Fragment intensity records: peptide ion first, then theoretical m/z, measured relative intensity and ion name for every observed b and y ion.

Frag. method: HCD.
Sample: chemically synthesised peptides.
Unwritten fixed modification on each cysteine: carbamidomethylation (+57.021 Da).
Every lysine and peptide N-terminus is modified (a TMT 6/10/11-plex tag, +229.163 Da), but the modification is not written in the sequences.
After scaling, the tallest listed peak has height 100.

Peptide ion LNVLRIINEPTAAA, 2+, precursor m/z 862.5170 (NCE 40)
161.092 19 y(2)
232.129 6 y(3)
343.254 40 b(1)
430.230 19 y(5)
457.297 47 b(2)
526.363 14 b(7)^2
556.366 67 b(3)
583.385 50 b(8)^2
647.906 100 b(9)^2
669.450 34 b(4)
696.432 60 b(10)^2
746.956 76 b(11)^2
782.475 35 b(12)^2
817.993 15 b(13)^2
825.551 15 b(5)
938.635 4 b(6)
1051.719 8 b(7)
1055.584 5 y(10)
1165.762 14 b(8)
1168.668 9 y(11)
1294.804 24 b(9)
1381.780 20 y(13)

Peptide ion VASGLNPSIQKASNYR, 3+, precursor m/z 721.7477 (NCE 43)
175.119 40 y(1)
329.239 64 b(1)
338.182 10 y(2)
400.276 41 b(2)
452.225 6 y(3)
487.308 46 b(3)
539.257 10 y(4)
544.329 100 b(4)
548.309 1 y(7)^2
610.294 12 y(5)
657.413 40 b(5)
696.893 2 y(10)^2
771.456 43 b(6)
810.457 2 y(12)^2
868.509 2 b(7)
882.484 2 y(14)^2
955.541 4 b(8)
967.552 4 y(6)
1095.611 5 y(7)
1196.684 1 b(10)
1208.695 4 y(8)
1295.727 2 y(9)
1392.780 7 y(10)
1506.823 2 y(11)

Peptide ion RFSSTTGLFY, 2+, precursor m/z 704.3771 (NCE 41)
182.081 28 y(1)
329.150 29 y(2)
386.271 12 b(1)
404.729 6 b(5)^2
455.253 23 b(6)^2
483.764 79 b(7)^2
533.340 2 b(2)
540.306 13 b(8)^2
613.840 2 b(9)^2
620.372 2 b(3)
707.404 4 b(4)
808.451 6 b(5)
909.499 13 b(6)
966.521 100 b(7)
1079.605 19 b(8)